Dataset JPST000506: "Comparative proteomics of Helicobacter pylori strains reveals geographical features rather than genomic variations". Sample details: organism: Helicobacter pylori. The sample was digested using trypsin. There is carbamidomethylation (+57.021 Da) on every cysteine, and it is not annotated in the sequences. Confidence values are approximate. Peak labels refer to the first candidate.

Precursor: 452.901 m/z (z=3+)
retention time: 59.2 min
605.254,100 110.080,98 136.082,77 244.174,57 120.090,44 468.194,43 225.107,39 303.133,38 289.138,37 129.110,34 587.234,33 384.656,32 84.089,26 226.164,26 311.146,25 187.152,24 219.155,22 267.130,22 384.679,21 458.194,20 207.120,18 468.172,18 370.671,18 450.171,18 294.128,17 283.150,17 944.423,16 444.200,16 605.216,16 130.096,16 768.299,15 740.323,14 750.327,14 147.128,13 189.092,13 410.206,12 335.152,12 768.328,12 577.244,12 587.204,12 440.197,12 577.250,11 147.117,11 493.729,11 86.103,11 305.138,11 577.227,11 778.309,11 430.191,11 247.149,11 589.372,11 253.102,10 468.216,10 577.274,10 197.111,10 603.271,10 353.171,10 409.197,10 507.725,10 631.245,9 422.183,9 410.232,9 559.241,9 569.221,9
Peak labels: y5 (589.372), b5 (605.254), b6 (768.299), b6++ (384.656), b7++ (458.194), b8++ (507.725), b3-H2O (335.152), b4-H2O (450.171), b5-H2O (587.234), a5 (577.250)
Best match: HSQDHYFVVPK
Probability correct: 85%
Other candidates: something else (prob. 15%)
PTMs: none | Molecular formula: C63H89N17O17 | Theoretical neutral mass: 1355.6622 Da | Cleavages seen: 4 of 10 | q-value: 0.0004 | Protein match: Glutamyl-tRNA(Gln) amidotransferase subunit C (gatC, O25626) | Species: Helicobacter pylori | Measured neutral mass: 1355.681 Da | Order not shown by the fragments: H1-H5, V9-K11